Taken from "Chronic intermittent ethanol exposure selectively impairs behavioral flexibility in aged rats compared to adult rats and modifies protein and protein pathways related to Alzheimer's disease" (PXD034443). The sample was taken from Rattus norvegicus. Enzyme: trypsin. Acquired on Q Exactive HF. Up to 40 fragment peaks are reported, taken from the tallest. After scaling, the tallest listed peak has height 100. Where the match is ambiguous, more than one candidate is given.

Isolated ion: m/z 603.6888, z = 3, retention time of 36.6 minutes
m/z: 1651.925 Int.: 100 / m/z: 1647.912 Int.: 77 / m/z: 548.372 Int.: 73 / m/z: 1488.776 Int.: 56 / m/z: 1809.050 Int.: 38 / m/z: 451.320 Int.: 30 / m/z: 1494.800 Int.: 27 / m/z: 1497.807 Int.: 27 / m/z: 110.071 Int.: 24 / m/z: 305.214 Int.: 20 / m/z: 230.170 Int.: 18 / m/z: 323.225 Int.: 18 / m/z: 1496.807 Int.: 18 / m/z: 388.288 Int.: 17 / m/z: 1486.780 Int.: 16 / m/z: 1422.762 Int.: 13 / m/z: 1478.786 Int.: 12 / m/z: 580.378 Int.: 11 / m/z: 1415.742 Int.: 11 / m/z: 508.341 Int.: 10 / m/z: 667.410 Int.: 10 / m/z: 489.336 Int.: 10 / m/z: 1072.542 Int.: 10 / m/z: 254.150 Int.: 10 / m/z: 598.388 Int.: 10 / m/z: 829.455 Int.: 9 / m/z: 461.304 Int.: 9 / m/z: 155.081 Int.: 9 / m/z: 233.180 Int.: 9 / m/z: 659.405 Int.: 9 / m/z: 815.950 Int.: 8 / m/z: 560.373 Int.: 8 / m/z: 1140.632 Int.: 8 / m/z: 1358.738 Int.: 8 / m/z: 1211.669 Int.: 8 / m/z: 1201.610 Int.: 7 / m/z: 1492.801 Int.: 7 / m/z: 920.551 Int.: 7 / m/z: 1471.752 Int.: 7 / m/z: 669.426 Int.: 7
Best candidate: (+304.21)-K(+304.21)NEC(+57.02)AFK(+304.21) (90%)
Chemical formula: C62[13C]21H136N14[15N]6O21S; Calculated monoisotopic mass: 1808.0436 Da; Share of listed intensity explained: 20%; Bond coverage: 5 of 6; Neutral mass: 1808.045 Da
Peaks accounted for: {"cleaved tag": 305.214, "y(1)": 451.320, "y(2)-H2O": 580.378, "y(2)": 598.388, "y(3)": 669.426, "y(4)": 829.455, "y(6)": 1072.542, "b(4)": 1140.632, "b(5)": 1211.669, "b(6)": 1358.738, "p": 1809.050}